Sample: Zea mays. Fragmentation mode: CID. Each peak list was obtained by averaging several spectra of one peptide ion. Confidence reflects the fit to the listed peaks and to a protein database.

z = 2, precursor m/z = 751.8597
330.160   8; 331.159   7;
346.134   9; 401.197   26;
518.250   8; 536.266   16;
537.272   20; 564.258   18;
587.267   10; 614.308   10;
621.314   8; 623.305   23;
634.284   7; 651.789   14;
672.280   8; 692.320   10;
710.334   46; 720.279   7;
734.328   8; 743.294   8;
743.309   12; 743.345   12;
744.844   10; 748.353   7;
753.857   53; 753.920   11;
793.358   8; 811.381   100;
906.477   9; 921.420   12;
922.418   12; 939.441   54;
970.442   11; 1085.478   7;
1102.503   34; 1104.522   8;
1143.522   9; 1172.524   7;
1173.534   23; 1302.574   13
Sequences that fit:
1. SLEAYQTSSDFVR: confident, 99%
Mods: none; Molecular formula: C65H99N17O24; Calculated monoisotopic mass: 1501.7049 Da; Intensity explained: 65%
Ions assigned: 330.160 -> b3, 401.197 -> b4, 536.266 -> y4, 564.258 -> b5, 587.267 -> y10++, 623.305 -> y5, 651.789 -> y11++, 692.320 -> b6, 710.334 -> y6, 743.345 -> precursor-NH3++, 793.358 -> b7, 811.381 -> y7, 921.420 -> y8-H2O, 922.418 -> y8-NH3, 939.441 -> y8, 1085.478 -> y9-NH3, 1102.503 -> y9, 1173.534 -> y10, 1302.574 -> y11